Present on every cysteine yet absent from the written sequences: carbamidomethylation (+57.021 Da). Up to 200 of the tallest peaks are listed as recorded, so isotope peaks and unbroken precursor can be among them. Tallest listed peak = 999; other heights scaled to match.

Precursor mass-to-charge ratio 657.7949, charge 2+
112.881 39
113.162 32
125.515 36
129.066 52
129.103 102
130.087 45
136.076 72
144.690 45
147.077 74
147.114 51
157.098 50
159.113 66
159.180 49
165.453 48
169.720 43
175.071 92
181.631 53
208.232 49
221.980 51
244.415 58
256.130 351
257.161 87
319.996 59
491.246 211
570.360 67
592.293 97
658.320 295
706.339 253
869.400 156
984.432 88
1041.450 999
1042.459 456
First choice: SSVGDYNTSEQK
Probability correct: 99%
Competing matches: none
Elemental formula: C53H83N15O24
Monoisotopic mass: 1313.5735 Da
Error: +1.3 ppm
Share of listed intensity explained: 75%
Bond coverage: 8 of 11
Protein's organism: Homo sapiens
Observed mass: 1313.575 Da
Ion assignments:
129.103,y1-H2O
130.087,y1-NH3
136.076,imm Y
147.077,a2
147.114,y1
157.098,VG internal
175.071,b2
256.130,b3-H2O
257.161,y2-H2O
491.246,y4
592.293,y5
706.339,y6
869.400,y7
984.432,y8
1041.450,y9
1042.459,y9 iso1

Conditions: The origin of the sample is Homo sapiens. MS/MS fragmentation: HCD.